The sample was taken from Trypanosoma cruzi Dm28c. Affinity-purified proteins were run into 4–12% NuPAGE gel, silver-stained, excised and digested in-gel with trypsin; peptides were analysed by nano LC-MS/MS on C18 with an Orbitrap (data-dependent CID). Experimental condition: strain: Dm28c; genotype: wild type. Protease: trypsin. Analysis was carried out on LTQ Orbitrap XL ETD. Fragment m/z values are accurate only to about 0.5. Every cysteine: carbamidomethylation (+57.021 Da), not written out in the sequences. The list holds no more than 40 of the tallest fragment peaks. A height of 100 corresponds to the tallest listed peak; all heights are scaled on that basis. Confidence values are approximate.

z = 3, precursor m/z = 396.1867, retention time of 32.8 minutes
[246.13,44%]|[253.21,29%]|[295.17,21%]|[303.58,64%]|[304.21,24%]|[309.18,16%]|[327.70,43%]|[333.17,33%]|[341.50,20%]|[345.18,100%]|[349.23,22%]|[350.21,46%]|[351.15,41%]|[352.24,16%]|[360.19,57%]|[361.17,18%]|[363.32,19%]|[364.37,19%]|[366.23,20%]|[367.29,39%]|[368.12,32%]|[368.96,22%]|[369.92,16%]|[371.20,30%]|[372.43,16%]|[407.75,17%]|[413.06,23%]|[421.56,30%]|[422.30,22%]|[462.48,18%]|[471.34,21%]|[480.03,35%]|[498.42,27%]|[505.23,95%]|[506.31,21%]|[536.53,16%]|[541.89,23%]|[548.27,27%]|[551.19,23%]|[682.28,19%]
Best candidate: NLHDAMCVAR
Probability: 0.99
Not ruled out: none
PTMs: only the fixed ones | Calculated mass: 1185.5383 Da | Bond coverage: 5 of 9 | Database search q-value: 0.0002 | Neutral mass: 1185.538 Da | Residues whose order the peaks leave open: N1-L2, H3-A5, A9-R10
Fragment matches: y3 = 345.18, y4 = 505.23, y2 = 246.13, y8++ = 480.03, b7++ = 421.56, y4++ = 253.21, b5 = 551.19, y4 isotope = 506.31, b8++ or y8-H2O++ = 471.34, b6 = 682.28